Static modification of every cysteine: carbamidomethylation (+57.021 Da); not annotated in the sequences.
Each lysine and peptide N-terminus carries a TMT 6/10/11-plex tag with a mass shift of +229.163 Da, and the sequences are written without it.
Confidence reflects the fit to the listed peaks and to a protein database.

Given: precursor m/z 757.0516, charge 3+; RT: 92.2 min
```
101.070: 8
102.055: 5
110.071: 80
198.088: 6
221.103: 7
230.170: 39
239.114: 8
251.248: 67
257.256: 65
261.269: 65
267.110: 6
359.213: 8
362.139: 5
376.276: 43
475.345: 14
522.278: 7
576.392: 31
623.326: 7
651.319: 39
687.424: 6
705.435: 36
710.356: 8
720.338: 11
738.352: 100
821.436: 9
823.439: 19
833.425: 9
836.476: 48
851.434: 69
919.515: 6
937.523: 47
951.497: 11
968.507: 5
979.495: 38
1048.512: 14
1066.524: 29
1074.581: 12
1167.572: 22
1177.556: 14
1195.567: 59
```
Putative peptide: EYESIQSEHTMETVK (almost certain)
Monoisotopic mass: 2268.1350 Da
Matched intensity: 80%
Cleavages seen: 14 of 14
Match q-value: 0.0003
Source protein: Neurofilament medium polypeptide (Neurofilament 3) (MGAL_10B066059, A0A8B6BJC2)
Taxon: Mytilus galloprovincialis
Ions assigned: 738.35: b4, 110.07: imm(H), 851.43: b5, 1195.57: b8, 836.48: y5, 937.52: y6, 376.28: y1, 651.32: b3, 230.17: whole tag, 979.50: b6, 705.44: y4, 576.39: y3, 1066.52: b7, 1167.57: a8, 823.44: a5, 475.35: y2, 1177.56: b8-H2O, 1048.51: b7-H2O, 1074.58: y7, 720.34: b4-H2O, 951.50: a6, 833.43: b5-H2O, 710.36: a4, 359.21: b1, 239.11: internal HT, 101.07: imm(Q), 522.28: b2, 623.33: a3, 221.10: internal HT-H2O, 687.42: y4-H2O, 267.11: internal EH, 919.52: y6-H2O, 102.06: imm(E), 362.14: internal TME

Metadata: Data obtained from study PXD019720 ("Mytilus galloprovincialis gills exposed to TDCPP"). In terms of species, the sample is from Mytilus galloprovincialis. Recorded for this sample: run type: fraction series; material: gills; mixed conditions: control, solvent control (acetone) and TDCPP 10 µg/L at 7 and 28 days; extract: high pH reversed-phase peptide fraction; fraction: fraction 4. The protease used was trypsin. The instrument in this experiment was LTQ Orbitrap Elite.